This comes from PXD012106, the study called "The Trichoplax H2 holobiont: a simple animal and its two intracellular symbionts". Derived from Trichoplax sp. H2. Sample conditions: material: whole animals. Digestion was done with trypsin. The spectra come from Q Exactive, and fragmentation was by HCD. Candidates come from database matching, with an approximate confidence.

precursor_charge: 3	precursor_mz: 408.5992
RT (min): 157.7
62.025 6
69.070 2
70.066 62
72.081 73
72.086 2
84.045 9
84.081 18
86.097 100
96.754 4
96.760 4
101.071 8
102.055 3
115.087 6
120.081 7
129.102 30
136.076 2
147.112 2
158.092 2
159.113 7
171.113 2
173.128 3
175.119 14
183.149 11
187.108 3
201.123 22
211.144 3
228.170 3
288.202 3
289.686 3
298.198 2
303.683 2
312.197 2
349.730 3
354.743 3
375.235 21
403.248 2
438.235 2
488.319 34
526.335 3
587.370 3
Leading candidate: VKIGQPLISIR (very high)
Mods: none; Theoretical neutral mass: 1222.7761 Da; Explained intensity: 78%; Cleavages seen: 7 of 10; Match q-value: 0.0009; Source protein: Ribosomal protein L10e/L16 domain-containing protein (TRIADDRAFT_63086, B3RMZ0); Neutral mass: 1222.776 Da; Residues the ladder does not order: V1-K2, I3-Q5
What each peak is:
62.025 6 <?>
69.070 2 <?>
70.066 62 <imm(P)>
72.081 73 <imm(V)>
72.086 2 <?>
84.045 9 <imm(Q-NH3)>
84.081 18 <imm(K-NH3)>
86.097 100 <imm(L/I)>
96.754 4 <?>
96.760 4 <?>
101.071 8 <imm(Q)>
102.055 3 <?>
115.087 6 <?>
120.081 7 <?>
129.102 30 <?>
136.076 2 <?>
147.112 2 <?>
158.092 2 <y1-NH3>
159.113 7 <?>
171.113 2 <int IG>
173.128 3 <int IS-CO>
175.119 14 <y1>
183.149 11 <?>
187.108 3 <?>
201.123 22 <int IS>
211.144 3 <b2-NH3>
228.170 3 <b2>
288.202 3 <y2>
289.686 3 <?>
298.198 2 <?>
303.683 2 <b6-NH3++>
312.197 2 <b6++>
349.730 3 <y6++>
354.743 3 <?>
375.235 21 <y3>
403.248 2 <?>
438.235 2 <?>
488.319 34 <y4>
526.335 3 <b5>
587.370 3 <?>